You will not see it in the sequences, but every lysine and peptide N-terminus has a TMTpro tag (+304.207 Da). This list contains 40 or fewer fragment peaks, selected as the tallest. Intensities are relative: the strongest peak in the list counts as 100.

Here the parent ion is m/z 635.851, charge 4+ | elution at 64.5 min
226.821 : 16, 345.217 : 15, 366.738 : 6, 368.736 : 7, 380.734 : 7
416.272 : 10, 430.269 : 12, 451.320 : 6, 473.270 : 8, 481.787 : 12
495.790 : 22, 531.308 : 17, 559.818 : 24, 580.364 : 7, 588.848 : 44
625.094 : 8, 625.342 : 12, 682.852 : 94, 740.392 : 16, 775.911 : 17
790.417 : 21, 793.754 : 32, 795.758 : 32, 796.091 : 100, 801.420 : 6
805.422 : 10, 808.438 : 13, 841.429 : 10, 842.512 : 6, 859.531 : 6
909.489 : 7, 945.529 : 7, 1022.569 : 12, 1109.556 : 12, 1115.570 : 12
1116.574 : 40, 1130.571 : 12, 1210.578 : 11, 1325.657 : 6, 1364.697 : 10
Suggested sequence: RVEAVMAGMDITPEREK [99%]
Chemical formula: C96[13C]14H188N26[15N]4O33S2 | Theoretical neutral mass: 2539.3748 Da | Bonds covered: 12 of 16 | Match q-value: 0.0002 | Observed mass: 2539.375 Da | Order not shown by the fragments: R1-E3, I11-T12, P13-E14
Peaks accounted for: 451.320 y1, 580.364 y2, 368.736 y3^2, 481.787 y5^2, 588.848 y7^2, 740.392 y10^2, 775.911 y11^2, 841.429 y12^2, 345.217 b3^2, 380.734 b4^2, 859.531 b5, 430.269 b5^2, 495.790 b6^2, 531.308 b7^2, 559.818 b8^2, 625.342 b9^2, 1364.697 b10, 682.852 b10^2, 945.529 y5-17, 473.270 y5-17^2, 842.512 b5-17

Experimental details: The proteins had been digested by trypsin. Instrument for these spectra: Orbitrap Fusion Lumos.